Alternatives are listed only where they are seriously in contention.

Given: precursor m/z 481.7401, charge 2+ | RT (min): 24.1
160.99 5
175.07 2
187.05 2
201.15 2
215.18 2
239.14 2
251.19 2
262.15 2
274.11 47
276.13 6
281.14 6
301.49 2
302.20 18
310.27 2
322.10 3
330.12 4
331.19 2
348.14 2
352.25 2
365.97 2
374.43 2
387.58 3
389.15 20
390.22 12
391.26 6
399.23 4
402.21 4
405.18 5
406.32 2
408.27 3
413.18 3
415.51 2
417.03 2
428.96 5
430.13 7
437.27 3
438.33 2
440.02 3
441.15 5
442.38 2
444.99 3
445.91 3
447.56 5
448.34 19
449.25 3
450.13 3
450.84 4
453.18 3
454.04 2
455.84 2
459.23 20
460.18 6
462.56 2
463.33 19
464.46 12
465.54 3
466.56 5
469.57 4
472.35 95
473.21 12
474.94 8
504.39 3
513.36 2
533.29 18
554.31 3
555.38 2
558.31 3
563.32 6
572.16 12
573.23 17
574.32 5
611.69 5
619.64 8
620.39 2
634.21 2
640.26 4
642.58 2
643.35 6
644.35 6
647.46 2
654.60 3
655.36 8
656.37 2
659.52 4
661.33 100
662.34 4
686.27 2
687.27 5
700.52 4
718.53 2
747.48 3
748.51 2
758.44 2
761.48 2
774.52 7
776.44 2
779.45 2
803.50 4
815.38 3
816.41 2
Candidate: [+57.0215]-MIQQETR (more likely than not, 80%); or M[+57.0215]IQQETR (less likely, 5%)
Positional isomers that this scan does not fully resolve.
From protein: Large ribosomal subunit protein uL14 (rplN, P12875)
Protein's organism: Bacillus subtilis
Precursor neutral mass: 961.466 Da
Peaks accounted for, assuming the first:
276.13,y2
405.18,y3
533.29,y4
661.33,y5
774.52,y6
302.20,b2
430.13,b3
558.31,b4
687.27,b5
643.35,y5-H2O
413.18,b3-NH3
274.11,a2
402.21,a3
472.35,parent-H2O++
406.32,y3 isotope
662.34,y5 isotope

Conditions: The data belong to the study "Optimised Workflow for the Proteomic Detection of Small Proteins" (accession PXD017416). This one is from Bacillus subtilis subsp. subtilis str. 168. Conditions of this sample: strain: 168 trp+; material: cells; extract: trypsin digest; method: LTQ Orbitrap Elite, CID. enzyme=trypsin. Tandem mass spectra were obtained by CID. MS2 resolution: low (0.5 m/z tolerance).